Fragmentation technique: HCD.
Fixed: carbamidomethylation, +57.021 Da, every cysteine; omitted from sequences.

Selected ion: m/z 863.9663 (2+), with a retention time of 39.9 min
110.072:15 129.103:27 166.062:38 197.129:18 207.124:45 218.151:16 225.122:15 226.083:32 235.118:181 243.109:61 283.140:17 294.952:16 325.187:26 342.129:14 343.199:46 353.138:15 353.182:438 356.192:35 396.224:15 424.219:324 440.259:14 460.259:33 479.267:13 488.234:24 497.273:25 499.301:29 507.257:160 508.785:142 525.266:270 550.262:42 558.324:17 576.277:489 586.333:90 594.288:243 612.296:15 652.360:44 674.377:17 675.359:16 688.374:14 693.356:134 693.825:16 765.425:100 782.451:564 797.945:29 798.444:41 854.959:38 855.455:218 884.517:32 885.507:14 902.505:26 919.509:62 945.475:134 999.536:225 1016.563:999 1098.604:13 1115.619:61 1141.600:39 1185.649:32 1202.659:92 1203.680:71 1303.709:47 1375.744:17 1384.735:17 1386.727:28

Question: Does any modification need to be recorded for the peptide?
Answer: The answer is yes: cyclisation to pyroglutamate on the N-terminus.

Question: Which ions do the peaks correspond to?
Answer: 343.199 is y3 +PLN | 499.301 is y4 +R | 586.333 is y5 +S | 782.451 is y7 +PV | 919.509 is y8 +H | 460.259 is y8(2+) | 1016.563 is y9 +P | 508.785 is y9(2+) | 1115.619 is y10 +V | 558.324 is y10(2+) | 1202.659 is y11 +S | 1303.709 is y12 +T | 652.360 is y12(2+) | 225.122 is b2 +[-17.0265]-QL | 353.182 is b3 +Q | 424.219 is b4 +A | 525.266 is b5 +T | 612.296 is b6 +S | 945.475 is b9 +VPH | 1141.600 is b11 +PV | 1384.735 is b13 +SR | 797.945 is b15(2+) +PL | 765.425 is y7-NH3 | 999.536 is y9-NH3 | 1098.604 is y10-NH3 | 1185.649 is y11-NH3 | 507.257 is b5-H2O | 594.288 is b6-H2O | 693.356 is b7-H2O | 197.129 is a2 | 325.187 is a3 | 396.224 is a4 | 497.273 is a5 | 854.959 is parent-H2O(2+) | 855.455 is parent-NH3(2+) | 207.124 is internal PH-CO | 235.118 is internal PH | 440.259 is internal PVSR | 674.377 is internal PHPVSR | 110.072 is H immonium | 798.444 is b15(2+) iso1

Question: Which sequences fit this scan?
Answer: [-17.0265]-QLQATSVPHPVSRPLN
P(correct): 99%
Not ruled out: none in contention

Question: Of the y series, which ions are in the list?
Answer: y3, y4, y5, y7, y8, y9, y10, y11 and y12.

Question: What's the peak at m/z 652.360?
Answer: The ion y12(2+) accounts for m/z 652.360: the last 12 residues (TSVPHPVSRPLN), charge 2+.

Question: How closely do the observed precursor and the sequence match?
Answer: Theoretical m/z = 863.9654, thus error = +1.1 ppm.

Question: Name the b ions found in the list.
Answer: b2, b3, b4, b5, b6, b9, b11, b13 and b15.